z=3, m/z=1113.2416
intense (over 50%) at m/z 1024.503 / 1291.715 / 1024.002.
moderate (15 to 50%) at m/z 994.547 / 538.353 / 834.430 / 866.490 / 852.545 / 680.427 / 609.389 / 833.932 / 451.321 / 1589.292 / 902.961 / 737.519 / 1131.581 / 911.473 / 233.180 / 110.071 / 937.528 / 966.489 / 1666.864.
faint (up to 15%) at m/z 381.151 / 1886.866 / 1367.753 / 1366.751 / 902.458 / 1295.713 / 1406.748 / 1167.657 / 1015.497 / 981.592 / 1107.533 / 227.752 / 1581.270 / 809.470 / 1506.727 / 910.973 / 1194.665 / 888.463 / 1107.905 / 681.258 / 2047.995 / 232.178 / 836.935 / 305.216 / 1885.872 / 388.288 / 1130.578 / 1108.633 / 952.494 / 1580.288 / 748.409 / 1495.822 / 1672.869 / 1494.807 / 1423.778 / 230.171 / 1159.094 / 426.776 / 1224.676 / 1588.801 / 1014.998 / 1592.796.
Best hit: [TMTpro]-KDEGEGAAGAGDHK[TMTpro]DPSLGAGEAASK[TMTpro]
ID confidence: about even, 55%
Other possibilities: K[TMTpro]DEGEGAAGAGDHK[TMTpro]DPSLGAGEAASK[TMTpro] [less likely, 30%]
These differ only in where the modification sits.
Protein: A-kinase anchor protein 12 (AKAP12, Q02952)
Location: 203-228
Assignments (first sequence): 1291.715 = y11 | 994.547 = y8 | 538.353 = y2 | 866.490 = y6 | 680.427 = y4 | 609.389 = y3 | 451.321 = y1 | 110.071 = imm H | 937.528 = y7 | 381.151 = internal AGDH | 902.458 = b6-H2O | 1406.748 = y12 | 1015.497 = b15-NH3^2+ | 809.470 = y5 | 1194.665 = y10 | 305.216 = whole tag

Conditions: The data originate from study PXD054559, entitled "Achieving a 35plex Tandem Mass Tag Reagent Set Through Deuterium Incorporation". The sample was sourced from Homo sapiens. Sample details: material: cells. Peptides were generated by digestion with trypsin. Note that fragmentation was by HCD.